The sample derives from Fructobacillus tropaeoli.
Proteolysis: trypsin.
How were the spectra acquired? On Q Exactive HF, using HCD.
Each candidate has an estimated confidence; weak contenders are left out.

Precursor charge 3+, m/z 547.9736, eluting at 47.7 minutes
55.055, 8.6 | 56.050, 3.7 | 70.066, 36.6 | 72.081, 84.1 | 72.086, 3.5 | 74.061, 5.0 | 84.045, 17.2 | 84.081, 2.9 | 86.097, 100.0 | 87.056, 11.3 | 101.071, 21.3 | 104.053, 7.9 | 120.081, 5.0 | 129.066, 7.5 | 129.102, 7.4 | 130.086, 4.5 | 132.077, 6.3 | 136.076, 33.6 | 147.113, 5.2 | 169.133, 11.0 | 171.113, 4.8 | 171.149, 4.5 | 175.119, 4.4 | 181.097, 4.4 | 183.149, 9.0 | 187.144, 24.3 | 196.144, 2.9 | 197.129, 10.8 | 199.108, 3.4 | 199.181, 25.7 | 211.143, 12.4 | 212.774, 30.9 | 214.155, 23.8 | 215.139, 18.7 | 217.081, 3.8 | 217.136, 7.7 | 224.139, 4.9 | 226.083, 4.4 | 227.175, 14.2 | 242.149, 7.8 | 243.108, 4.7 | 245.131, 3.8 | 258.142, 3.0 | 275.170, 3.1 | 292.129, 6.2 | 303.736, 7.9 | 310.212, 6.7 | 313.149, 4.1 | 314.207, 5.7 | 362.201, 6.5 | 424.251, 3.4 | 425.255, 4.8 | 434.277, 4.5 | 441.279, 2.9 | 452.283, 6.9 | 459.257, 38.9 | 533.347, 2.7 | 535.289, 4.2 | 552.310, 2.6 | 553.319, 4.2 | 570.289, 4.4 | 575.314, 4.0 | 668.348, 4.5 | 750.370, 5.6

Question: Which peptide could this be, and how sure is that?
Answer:
  QIPLVNQVYQPSQK (strong, 90%)

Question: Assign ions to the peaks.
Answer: y1 +K (147.113), y1^2 (74.061), y2 +Q (275.170), y3 +S (362.201), y4 +P (459.257), y6 +YQ (750.370), b2 +QI (242.149), b4 +PL (452.283), y1-H2O (129.102), y1-NH3 (130.086), y2-NH3 (258.142), y5-NH3 (570.289), b2-H2O (224.139), b4-H2O (434.277), b5-H2O (533.347), a1 (101.071), a2 (214.155), internal IP-CO (183.149), internal IP (211.143), internal NQ (243.108), internal YQ (292.129), internal PLV (310.212), internal QPS (313.149), internal PLVN (424.251), internal PLVNQ (552.310), immonium P (70.066), immonium V (72.081), immonium Q-NH3 (84.045), immonium K-NH3 (84.081), immonium L/I (86.097), immonium N (87.056), immonium Y (136.076)

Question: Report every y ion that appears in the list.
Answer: y1, y2, y3, y4 and y6.